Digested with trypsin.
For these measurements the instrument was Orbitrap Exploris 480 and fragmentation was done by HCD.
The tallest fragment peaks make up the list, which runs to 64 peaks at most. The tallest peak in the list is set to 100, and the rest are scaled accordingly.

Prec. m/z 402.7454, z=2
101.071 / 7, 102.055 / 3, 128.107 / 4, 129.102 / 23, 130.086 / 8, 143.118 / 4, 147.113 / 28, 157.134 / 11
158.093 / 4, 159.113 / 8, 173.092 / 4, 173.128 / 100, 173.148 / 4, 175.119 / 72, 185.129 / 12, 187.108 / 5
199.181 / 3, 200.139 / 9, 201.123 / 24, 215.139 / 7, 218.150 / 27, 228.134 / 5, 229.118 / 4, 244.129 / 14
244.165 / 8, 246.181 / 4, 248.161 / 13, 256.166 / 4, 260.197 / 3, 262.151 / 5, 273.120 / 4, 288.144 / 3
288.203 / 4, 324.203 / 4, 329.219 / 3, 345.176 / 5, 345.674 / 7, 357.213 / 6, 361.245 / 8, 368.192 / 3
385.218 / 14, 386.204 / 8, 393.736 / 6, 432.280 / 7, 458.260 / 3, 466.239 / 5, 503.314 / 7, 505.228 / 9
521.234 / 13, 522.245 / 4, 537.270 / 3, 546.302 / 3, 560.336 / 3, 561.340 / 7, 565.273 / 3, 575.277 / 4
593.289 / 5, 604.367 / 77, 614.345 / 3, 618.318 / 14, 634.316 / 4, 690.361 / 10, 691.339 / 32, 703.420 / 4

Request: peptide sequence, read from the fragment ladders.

Precursor (2+) at m/z 402.7454: neutral mass 803.476 Da.

y series, C-terminal end first, starting from the mass of water plus a proton (19.018):
y1 147.113: +128.095 = K
y2 248.161: +101.048 = T
y3 361.245: +113.084 = L/I
y4 432.280: +71.035 = A
y5 503.314: +71.034 = A
y6 604.367: +101.053 = T
Gap between the last y ion and the whole peptide (MH+): 200.12 = a gap that fits L/I + S, or T + V (order open)

From these steps alone: [200.12 Da]TAALTK. Any L could be I.

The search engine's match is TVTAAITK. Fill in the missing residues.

200.12: TV, 200.116 by calculation
Calculated mass 803.475 Da; observed 803.476 Da.

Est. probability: 99%
Matched peaks:
173.128 → a2
604.367 → y6
147.113 → y1
201.123 → b2
129.102 → y1-H2O
244.129 → int(TAA)
248.161 → y2
361.245 → y3
130.086 → y1-NH3
503.314 → y5
432.280 → y4
393.736 → p-H2O²⁺
357.213 → int(TAAI)
256.166 → int(AAI)